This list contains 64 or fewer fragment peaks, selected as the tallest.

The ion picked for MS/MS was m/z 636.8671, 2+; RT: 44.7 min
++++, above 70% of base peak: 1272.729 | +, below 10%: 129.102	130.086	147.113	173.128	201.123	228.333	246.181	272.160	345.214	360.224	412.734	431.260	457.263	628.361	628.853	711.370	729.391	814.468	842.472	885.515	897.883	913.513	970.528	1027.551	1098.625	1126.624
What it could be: {"RVSEGLSLAGGVK": 0.99}
Mods: none; Elemental formula: C54H97N17O18; Monoisotopic mass: 1271.7197 Da; Explained intensity: 88%; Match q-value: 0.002; Protein: PilA1 (pilA1, D4P8A2)
Ions assigned:
m/z 147.113: y1+ +K
m/z 246.181: y2+ +V
m/z 360.224: y4+ +GG
m/z 431.260: y5+ +A
m/z 729.391: b7+
m/z 842.472: b8+ +L
m/z 913.513: b9+ +A
m/z 457.263: b9++
m/z 970.528: b10+ +G
m/z 1027.551: b11+ +G
m/z 1126.624: b12+ +V
m/z 129.102: y1-H2O+
m/z 130.086: y1-NH3+
m/z 1098.625: y12-H2O+
m/z 412.734: b8-H2O++
m/z 885.515: a9+
m/z 628.361: parent-NH3++
m/z 1272.729: parent+
m/z 272.160: internal SLA

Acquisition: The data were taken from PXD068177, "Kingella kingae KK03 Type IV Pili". The sample derives from Kingella kingae PYKK081. The sample: strain: KK03; genotype: wild type; material: purified type IV pili; medium: chocolate agar. enzyme=trypsin. Spectra were acquired on Orbitrap Exploris 480.